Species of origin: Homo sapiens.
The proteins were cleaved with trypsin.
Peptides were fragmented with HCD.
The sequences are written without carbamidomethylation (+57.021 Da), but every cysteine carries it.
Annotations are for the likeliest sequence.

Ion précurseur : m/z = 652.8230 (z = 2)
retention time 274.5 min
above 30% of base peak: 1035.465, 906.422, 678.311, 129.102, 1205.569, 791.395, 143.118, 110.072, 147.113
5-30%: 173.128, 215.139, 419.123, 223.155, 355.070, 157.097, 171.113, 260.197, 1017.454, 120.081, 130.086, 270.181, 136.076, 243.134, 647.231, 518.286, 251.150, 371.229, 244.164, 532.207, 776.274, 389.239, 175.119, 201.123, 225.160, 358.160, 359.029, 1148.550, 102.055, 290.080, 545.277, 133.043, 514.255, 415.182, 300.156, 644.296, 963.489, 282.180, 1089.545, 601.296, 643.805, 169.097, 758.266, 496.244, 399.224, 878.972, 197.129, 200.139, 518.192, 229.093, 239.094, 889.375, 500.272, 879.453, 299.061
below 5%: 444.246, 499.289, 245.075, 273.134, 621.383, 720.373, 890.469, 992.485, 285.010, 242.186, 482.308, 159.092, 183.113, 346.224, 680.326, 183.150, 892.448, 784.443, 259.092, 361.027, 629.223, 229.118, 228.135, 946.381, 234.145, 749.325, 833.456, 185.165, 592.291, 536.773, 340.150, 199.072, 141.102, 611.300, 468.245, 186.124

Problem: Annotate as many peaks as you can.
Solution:
m/z 1035.465: y8
m/z 906.422: y7
m/z 678.311: y5
m/z 129.102: a2
m/z 1205.569: y10
m/z 791.395: y6
m/z 143.118: int GI-CO
m/z 147.113: y1
m/z 215.139: int IE-CO
m/z 419.123: int CEE
m/z 157.097: b2
m/z 171.113: int GI
m/z 260.197: y2
m/z 1017.454: y8-H2O
m/z 130.086: y1-NH3
m/z 270.181: b3
m/z 243.134: int IE
m/z 518.286: y4
m/z 371.229: y3-H2O
m/z 532.207: int ICEE
m/z 389.239: y3
m/z 201.123: int DI-CO
m/z 358.160: int IED
m/z 1148.550: y9
m/z 102.055: immonium E
m/z 290.080: int CE
m/z 133.043: immonium C(cam)
m/z 514.255: b5
m/z 415.182: int GIED
m/z 300.156: int GIE
m/z 496.244: b5-H2O
m/z 399.224: b4
m/z 518.192: int EDIC
m/z 500.272: y4-H2O
m/z 245.075: int ED
m/z 242.186: a3
m/z 259.092: int EE
m/z 229.118: int DI
m/z 340.150: int IED-H2O

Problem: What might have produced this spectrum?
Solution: VGIEDICEEIK
Chance of being right: 0.99

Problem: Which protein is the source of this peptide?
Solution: Solute carrier organic anion transporter family member 6A1 (SLCO6A1, Q86UG4), residues 202 to 212.